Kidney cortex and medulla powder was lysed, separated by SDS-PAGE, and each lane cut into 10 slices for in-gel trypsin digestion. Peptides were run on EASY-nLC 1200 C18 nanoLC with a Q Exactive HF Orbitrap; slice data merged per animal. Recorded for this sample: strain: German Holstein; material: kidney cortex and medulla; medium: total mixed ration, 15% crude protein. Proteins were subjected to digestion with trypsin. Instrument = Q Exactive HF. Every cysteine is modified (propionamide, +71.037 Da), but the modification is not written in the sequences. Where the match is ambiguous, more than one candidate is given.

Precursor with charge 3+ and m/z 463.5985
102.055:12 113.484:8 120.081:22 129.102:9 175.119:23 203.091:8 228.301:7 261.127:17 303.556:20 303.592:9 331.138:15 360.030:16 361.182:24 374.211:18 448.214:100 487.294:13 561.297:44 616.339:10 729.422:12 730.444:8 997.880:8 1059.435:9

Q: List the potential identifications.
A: LM[Oxidation]LLLEVISGER [0.99]

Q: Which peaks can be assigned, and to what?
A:
| m/z | ion |
|---|---|
| 175.119 | y1 +R |
| 361.182 | y3 +GE |
| 448.214 | y4 +S |
| 561.297 | y5 +I |
| 261.127 | b2 +LM[Oxidation] |
| 374.211 | b3 +L |
| 487.294 | b4 +L |
| 729.422 | b6 +LE |
| 102.055 | imm. E |

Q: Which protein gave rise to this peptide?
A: Alpha-actinin-1 (ACTN1, Q3B7N2), residues 65 to 76; it is shared, with other genes numbering 3.